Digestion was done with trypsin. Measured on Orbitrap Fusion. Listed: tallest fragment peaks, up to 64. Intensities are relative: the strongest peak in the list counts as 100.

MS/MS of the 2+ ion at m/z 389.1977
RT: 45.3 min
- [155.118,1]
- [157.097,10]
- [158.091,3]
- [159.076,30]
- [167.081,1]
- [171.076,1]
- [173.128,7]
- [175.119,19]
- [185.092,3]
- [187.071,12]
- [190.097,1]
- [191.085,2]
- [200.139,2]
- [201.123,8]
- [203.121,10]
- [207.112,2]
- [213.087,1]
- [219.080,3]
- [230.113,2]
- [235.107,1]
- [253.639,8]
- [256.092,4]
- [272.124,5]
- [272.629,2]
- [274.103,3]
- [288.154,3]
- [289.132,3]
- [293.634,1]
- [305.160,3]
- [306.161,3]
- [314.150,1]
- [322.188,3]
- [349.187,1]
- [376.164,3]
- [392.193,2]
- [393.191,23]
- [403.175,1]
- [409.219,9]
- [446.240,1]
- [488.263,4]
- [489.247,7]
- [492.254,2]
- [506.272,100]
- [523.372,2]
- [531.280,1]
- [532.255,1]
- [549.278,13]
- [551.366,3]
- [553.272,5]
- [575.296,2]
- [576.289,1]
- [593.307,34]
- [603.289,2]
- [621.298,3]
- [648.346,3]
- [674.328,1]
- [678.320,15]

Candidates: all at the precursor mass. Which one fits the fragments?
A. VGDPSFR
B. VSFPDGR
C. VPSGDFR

It's A: VGDPSFR. Matching the b and y ions to the spectrum gives 9 for A, 3 for B and 4 for C.

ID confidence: very strong, 99%
Peak identities: 506.27 = y4 | 175.12 = y1 | 678.32 = y6 | 157.10 = b2 | 409.22 = y3 | 253.64 = y4++ | 489.25 = y4-NH3 | 272.12 = b3 | 488.26 = y4-H2O | 621.30 = y5 | 305.16 = y2-NH3 | 158.09 = y1-NH3 | 185.09 = internal PS | 322.19 = y2 | 392.19 = y3-NH3 | 207.11 = internal SF-CO | 213.09 = internal DP | 235.11 = internal SF | 167.08 = internal PS-H2O